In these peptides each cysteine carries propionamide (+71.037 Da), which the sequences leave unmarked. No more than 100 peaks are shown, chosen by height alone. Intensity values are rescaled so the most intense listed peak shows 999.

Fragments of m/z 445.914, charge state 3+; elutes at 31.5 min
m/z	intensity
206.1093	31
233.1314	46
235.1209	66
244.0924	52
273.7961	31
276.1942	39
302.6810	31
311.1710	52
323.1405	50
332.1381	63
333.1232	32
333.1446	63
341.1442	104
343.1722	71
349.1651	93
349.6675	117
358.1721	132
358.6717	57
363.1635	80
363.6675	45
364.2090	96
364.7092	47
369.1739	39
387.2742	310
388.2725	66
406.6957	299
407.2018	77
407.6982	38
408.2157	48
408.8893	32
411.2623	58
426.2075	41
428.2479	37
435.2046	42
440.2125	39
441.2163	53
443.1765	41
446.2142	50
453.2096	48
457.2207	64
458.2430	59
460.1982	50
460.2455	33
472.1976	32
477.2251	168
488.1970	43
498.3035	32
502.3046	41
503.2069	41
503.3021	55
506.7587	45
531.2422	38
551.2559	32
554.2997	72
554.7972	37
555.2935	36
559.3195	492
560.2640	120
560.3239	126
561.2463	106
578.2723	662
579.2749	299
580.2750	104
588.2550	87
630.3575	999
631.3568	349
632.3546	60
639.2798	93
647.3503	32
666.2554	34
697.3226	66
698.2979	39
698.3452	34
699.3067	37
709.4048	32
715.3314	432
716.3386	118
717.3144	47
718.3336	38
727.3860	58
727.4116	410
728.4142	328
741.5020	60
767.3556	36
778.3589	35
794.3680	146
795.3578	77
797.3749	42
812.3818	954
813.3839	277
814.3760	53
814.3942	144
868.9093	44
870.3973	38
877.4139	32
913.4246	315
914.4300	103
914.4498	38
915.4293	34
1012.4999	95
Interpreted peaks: 349.1651 -> y2, 477.2251 -> y3, 578.2723 -> y4, 715.3314 -> y5, 358.1721 -> y5++, 812.3818 -> y6, 406.6957 -> y6++, 913.4246 -> y7, 457.2207 -> y7++, 1012.4999 -> y8, 506.7587 -> y8++, 408.2157 -> y10+++, 332.1381 -> y2-NH3, 460.1982 -> y3-NH3, 560.2640 -> y4-H2O, 561.2463 -> y4-NH3, 697.3226 -> y5-H2O, 698.2979 -> y5-NH3, 794.3680 -> y6-H2O, 795.3578 -> y6-NH3, 235.1209 -> int PH, 411.2623 -> int PLVT, 358.6717 -> y5++ isotope, 579.2749 -> y4 isotope, 580.2750 -> y4 2nd isotope, 716.3386 -> y5 isotope, 813.3839 -> y6 isotope, 814.3942 -> y6 2nd isotope, 914.4300 -> y7 isotope, 915.4293 -> y7 2nd isotope
Likeliest peptide: LPLVTPHTQCR
Estimated confidence: confident
Bond coverage: 8 of 10
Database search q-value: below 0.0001
Observed mass: 1334.720 Da

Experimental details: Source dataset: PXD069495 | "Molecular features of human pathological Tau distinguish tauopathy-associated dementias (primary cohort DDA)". Source species: Homo sapiens. Recorded for this sample: material: cerebral cortex; clinical group: Alzheimer disease; extract: sarkosyl-insoluble fraction. Protein digestion was performed with trypsin. MS/MS acquired on timsTOF Pro.